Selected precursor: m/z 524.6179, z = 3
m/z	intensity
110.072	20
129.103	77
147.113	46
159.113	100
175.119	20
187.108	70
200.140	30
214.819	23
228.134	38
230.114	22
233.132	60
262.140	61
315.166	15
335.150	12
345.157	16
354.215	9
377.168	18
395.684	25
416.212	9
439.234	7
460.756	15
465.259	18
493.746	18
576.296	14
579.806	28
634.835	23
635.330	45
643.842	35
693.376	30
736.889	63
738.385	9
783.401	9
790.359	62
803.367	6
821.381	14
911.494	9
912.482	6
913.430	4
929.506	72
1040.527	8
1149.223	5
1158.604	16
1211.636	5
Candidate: VSVQTQPQKAKDDK, probability 0.99
Error: +0.2 ppm
Matched intensity: 72%
Bond coverage: 9 of 13
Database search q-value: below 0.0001
Taxon: Mus musculus
Peaks accounted for: {"129.103": "y1-H2O", "147.113": "y1", "159.113": "a2", "187.108": "b2", "200.140": "int. KA", "228.134": "int. VQ", "230.114": "int. QT", "262.140": "y2", "315.166": "int. SVQ", "354.215": "int. PQK", "377.168": "y3", "416.212": "int. SVQT", "465.259": "y8^2+", "576.296": "y5", "579.806": "y10^2+", "634.835": "y11-H2O^2+", "635.330": "y11-NH3^2+", "643.842": "y11^2+", "693.376": "y12^2+", "736.889": "y13^2+", "911.494": "y8-H2O", "912.482": "y8-NH3", "929.506": "y8", "1040.527": "y9-NH3", "1158.604": "y10"}

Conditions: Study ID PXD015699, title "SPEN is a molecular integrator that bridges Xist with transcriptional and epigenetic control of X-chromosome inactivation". The sample under study is from Mus musculus. Sample details: material: nuclear extract; extract: GFP-trap immunoprecipitate. Digestion was done with trypsin. Run on Q Exactive HF-X, fragmented with HCD.